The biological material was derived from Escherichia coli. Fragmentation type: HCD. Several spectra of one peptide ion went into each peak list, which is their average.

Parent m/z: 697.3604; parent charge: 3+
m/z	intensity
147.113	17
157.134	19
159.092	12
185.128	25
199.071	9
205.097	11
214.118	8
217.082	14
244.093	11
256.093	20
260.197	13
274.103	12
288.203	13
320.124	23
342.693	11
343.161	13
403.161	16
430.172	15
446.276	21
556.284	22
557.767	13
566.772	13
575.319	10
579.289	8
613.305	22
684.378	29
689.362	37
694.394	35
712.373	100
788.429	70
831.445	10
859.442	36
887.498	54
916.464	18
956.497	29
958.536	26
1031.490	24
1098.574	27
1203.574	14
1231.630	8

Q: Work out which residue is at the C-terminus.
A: Lysine [K].

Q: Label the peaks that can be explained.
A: 147.11 y1; 159.09 Imm-W; 199.07 internal DT-H2O; 205.10 internal FG; 214.12 internal VN; 217.08 internal DT; 244.09 internal NE; 256.09 internal GDT-H2O; 260.20 y2; 274.10 internal GDT; 320.12 internal FGD; 343.16 internal VNE; 430.17 internal NEW; 446.28 y3; 556.28 b5; 557.77 b11-H2O²⁺; 566.77 b11²⁺; 575.32 y4; 613.31 b6; 684.38 a7; 689.36 y5; 712.37 b7; 788.43 y6; 831.45 a8; 859.44 b8; 887.50 y7; 916.46 b9; 958.54 y8; 1031.49 b10; 1203.57 b12; 1231.63 y11

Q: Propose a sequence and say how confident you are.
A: NGRIDGVFGDTAVVNEWLK - 99%

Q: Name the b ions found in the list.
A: b5, b6, b7, b8, b9, b10, b11 and b12.

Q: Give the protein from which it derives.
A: ABC transporter arginine-binding protein 1 (artJ, P30860), residues 165 to 183.